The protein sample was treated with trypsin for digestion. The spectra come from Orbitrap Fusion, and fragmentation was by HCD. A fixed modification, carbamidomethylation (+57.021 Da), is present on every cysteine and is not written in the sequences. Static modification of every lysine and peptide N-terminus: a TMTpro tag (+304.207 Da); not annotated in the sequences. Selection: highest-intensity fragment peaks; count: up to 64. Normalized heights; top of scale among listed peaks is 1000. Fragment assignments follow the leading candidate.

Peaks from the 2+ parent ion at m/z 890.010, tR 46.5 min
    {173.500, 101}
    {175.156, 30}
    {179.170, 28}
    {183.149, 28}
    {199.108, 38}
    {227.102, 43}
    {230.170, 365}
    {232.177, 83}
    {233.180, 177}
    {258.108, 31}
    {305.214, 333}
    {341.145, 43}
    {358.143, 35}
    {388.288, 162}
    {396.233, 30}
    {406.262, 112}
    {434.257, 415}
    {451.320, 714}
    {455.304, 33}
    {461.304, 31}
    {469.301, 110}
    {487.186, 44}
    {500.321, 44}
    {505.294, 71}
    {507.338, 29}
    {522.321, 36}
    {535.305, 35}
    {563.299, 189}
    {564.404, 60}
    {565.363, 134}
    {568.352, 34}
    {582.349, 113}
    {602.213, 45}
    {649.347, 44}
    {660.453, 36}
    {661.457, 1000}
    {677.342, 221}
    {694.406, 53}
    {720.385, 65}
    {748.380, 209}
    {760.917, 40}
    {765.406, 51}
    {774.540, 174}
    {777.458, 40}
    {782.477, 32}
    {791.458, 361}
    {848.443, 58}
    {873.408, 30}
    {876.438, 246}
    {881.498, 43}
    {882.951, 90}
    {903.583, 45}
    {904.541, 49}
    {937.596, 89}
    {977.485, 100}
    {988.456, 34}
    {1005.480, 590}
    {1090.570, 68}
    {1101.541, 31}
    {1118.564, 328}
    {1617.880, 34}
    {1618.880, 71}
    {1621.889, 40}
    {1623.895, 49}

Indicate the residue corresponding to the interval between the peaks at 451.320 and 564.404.
The step is 113.084; leucine or isoleucine (L/I) has residue mass 113.084 and matches it.

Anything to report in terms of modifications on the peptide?
Modifications to report: none.

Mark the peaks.
451.320 (y1+ +K), 564.404 (y2+ +I), 661.457 (y3+ +P), 774.540 (y4+ +L), 903.583 (y5+ +E), 434.257 (b1+ +E), 563.299 (b2+ +E), 677.342 (b3+ +N), 748.380 (b4+ +A), 876.438 (b5+ +Q), 1005.480 (b6+ +E), 1118.564 (b7+ +L), 988.456 (b6-NH3+), 1101.541 (b7-NH3+), 406.262 (a1+), 535.305 (a2+), 649.347 (a3+), 720.385 (a4+), 848.443 (a5+), 977.485 (a6+), 1090.570 (a7+), 881.498 (p-NH3++), 258.108 (QE internal), 305.214 (intact tag)

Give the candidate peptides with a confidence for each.
EENAQELPIK (prob. 0.99)

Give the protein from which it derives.
non-specific serine/threonine protein kinase (Slk, A6JHQ8), residues 681 to 690.

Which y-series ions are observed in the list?
y1, y2, y3, y4 and y5.

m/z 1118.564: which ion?
m/z 1118.564, ion b7+, the first 7 residues (EENAQEL), charge 1+.